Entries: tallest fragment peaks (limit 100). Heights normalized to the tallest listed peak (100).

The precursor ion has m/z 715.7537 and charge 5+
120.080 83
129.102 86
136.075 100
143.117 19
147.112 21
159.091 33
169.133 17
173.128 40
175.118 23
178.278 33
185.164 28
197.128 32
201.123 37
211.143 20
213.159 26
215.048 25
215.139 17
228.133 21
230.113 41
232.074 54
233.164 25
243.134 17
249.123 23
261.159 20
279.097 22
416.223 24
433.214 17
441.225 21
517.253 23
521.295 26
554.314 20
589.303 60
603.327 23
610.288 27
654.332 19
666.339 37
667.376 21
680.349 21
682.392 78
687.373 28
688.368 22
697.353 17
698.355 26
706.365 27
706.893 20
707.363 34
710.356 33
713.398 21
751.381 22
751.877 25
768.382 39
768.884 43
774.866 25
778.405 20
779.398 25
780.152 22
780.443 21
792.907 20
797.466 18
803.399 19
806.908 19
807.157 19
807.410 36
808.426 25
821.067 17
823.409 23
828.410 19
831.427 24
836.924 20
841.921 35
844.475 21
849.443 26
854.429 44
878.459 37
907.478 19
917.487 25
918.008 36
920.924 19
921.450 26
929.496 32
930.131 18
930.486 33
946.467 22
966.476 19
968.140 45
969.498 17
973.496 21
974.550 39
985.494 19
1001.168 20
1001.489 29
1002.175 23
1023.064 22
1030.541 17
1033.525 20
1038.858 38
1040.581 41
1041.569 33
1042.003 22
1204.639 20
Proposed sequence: AC(+57.02)TQLVDNLVEHILKYEESLADSDNKGVNSGR
ID confidence: fairly high
PTMs: carbamidomethylation on C2; Monoisotopic mass: 3573.7369 Da; Precursor error: -1.3 ppm; Bonds covered: 14 of 31; Protein match: Nipped-B-like protein (Nipbl, Q6KCD5); Residues: 1964-1995; Precursor neutral mass: 3573.732 Da
Ions assigned:
175.118  y1
433.214  y4
589.303  y6
416.223  y8(2+)
946.467  y9
517.253  y10(2+)
610.288  y12(2+)
774.866  y15(2+)
920.924  y17(2+)
821.067  y22(3+)
968.140  y26(3+)
1001.168  y27(3+)
1038.858  y28(3+)
232.074  b2
136.075  Imm-Y

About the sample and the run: Sample species: Mus musculus. The study asks how the NMD endonuclease SMG6 acts in male germ cells and whether it links to the chromatoid body and the piRNA pathway. Testis lysates from adult mice were immunoprecipitated with anti-SMG6, anti-SMG7 or rabbit IgG control, and the bound proteins were identified by mass spectrometry. Recorded for this sample: material: chromatoid body from testis; genotype: Smg6 germ-cell conditional knockout (Ngn3-Cre); extract: DDX4 immunoprecipitation (chromatoid body isolation). Proteins were subjected to digestion with trypsin. For these measurements the instrument was LTQ Orbitrap Elite and fragmentation was done by HCD.